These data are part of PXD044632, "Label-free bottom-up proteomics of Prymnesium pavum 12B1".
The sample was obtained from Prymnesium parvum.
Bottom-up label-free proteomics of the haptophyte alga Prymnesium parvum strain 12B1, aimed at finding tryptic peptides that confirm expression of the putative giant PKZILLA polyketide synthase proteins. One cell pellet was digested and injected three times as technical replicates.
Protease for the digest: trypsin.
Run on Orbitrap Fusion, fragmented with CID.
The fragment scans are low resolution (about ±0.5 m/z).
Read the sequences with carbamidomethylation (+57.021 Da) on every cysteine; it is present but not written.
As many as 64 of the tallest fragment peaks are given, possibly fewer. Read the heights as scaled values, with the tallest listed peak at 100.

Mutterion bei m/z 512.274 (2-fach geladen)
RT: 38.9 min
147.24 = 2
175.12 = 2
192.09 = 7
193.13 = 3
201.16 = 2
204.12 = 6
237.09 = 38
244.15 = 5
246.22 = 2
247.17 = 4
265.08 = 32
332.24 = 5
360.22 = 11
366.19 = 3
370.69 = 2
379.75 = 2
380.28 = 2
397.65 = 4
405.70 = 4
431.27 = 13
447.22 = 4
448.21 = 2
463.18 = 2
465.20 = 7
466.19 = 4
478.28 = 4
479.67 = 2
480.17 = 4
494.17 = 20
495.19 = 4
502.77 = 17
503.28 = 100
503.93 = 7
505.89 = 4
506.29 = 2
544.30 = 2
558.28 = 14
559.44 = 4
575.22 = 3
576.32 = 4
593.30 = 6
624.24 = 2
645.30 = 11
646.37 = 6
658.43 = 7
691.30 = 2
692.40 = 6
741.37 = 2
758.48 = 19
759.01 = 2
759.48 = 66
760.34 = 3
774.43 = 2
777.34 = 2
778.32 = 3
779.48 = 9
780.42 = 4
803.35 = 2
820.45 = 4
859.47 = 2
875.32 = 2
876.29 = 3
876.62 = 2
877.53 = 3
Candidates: {"TYTNIVQGK": "secure, 99%"}
Share of listed intensity explained: 60%; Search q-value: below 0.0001; Protein: cGMP-dependent protein kinase (AB1Y20_006698, A0AB34J133); Protein positions: 1080-1088; Species: Prymnesium parvum; Measured neutral mass: 1022.533 Da; Residues whose order the peaks leave open: T1-Y2
Peak assignments:
147.24	y1
204.12	y2
237.09	a2
247.17	b2-18
265.08	b2
332.24	y3
366.19	b3
431.27	y4
463.18	b4-17
480.17	b4
503.28	p-18^2
544.30	y5
575.22	b5-18
576.32	b5-17
593.30	b5
658.43	y6
692.40	b6
759.48	y7
760.34	y7+i
820.45	b7
859.47	b8-18